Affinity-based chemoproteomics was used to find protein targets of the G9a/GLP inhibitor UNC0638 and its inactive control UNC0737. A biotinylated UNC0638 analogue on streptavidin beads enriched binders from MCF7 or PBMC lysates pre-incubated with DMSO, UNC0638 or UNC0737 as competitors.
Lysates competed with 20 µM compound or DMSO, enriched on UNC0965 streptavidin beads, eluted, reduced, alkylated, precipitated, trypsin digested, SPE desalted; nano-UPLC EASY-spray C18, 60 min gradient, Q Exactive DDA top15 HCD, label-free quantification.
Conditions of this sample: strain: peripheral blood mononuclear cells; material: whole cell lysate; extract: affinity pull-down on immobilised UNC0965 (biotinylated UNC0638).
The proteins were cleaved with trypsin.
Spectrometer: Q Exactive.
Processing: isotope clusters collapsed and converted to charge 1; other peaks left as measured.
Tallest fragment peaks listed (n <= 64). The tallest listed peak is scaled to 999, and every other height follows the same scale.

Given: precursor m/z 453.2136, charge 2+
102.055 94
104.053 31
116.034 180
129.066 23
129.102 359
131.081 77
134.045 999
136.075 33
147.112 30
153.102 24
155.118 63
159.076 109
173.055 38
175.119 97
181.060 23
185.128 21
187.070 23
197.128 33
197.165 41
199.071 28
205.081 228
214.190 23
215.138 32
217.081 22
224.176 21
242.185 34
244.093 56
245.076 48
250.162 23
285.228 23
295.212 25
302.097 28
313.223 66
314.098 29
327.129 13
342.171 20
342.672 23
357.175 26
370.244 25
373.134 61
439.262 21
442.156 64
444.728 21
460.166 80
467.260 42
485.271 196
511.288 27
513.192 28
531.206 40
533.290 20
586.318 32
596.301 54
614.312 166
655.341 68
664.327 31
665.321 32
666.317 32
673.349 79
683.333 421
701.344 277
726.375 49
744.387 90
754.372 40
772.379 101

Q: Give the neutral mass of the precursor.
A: M = (m/z − 1.00728) × 2 = 904.413 Da.

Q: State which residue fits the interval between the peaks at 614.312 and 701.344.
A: The distance between the peaks is 87.032, which fits the residue mass of serine (S), 87.032.

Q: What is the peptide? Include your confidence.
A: KLAGDESAD
Probability: 99%
Could also be: n/a

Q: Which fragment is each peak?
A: 134.045 y1 +D, 205.081 y2 +A, 242.185 b2 +KL, 313.223 b3 +A, 370.244 b4 +G, 485.271 b5 +D, 614.312 b6 +E, 701.344 b7 +S, 772.379 b8 +A, 116.034 y1-H2O, 187.070 y2-H2O, 224.176 b2-H2O, 295.212 b3-H2O, 467.260 b5-H2O, 596.301 b6-H2O, 683.333 b7-H2O, 342.171 b7-H2O++, 754.372 b8-H2O, 214.190 a2, 285.228 a3, 586.318 a6, 673.349 a7, 744.387 a8, 129.066 internal AG, 131.081 internal SA-CO, 159.076 internal SA, 173.055 internal GD, 185.128 internal LA, 199.071 internal ES-H2O, 217.081 internal ES, 244.093 internal AGD, 245.076 internal DE, 302.097 internal GDE, 357.175 internal LAGD, 373.134 internal AGDE, 102.055 Imm-E

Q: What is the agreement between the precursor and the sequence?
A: Theory gives m/z 453.2142; the error is then -1.3 ppm.